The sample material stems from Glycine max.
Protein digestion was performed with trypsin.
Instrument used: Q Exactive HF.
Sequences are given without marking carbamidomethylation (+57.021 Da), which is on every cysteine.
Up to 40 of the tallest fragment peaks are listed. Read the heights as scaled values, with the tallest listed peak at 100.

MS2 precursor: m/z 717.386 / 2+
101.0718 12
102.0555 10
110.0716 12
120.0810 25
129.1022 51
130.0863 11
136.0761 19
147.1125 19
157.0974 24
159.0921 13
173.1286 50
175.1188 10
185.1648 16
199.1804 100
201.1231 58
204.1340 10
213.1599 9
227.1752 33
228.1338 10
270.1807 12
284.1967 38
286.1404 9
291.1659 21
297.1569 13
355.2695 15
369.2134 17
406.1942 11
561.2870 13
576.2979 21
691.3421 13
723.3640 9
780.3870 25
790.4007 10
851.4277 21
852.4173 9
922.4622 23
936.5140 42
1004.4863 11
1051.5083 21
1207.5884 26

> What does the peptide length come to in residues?
Peptide length = 15 residues.

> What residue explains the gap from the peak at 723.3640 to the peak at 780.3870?
That is a gap of 57.0230, so it matches glycine (G) (residue mass 57.0215).

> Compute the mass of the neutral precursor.
1432.757 Da, where the mass equals 2 times (m/z − 1.00728).

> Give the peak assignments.
y1 +K = 147.11, y2 +G = 204.13, y3 +S = 291.17, y4 +D = 406.19, y6 +GL = 576.30, y7 +F = 723.36, y8 +G = 780.39, y9 +A = 851.43, y10 +A = 922.46, y11 +E = 1051.51, y13 +GV = 1207.59, b2 +LI = 227.18, b3 +G = 284.20, y1-18 = 129.10, y1-17 = 130.09, a2 = 199.18, int GV = 157.10, int IGV = 270.18, int GVE = 286.14, imm(E) = 102.06, imm(F) = 120.08

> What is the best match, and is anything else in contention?
LIGVEAAGFGLDSGK (firm, 99%)

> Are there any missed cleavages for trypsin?
Zero missed sites.

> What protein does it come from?
Tryptophan synthase (LOC100792812, I1JFS9), residues 339 to 353; it is shared, with other genes numbering 1.

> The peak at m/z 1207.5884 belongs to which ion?
The ion y13 gives the peak at m/z 1207.5884; it corresponds to the last 13 residues (GVEAAGFGLDSGK), charge 1+.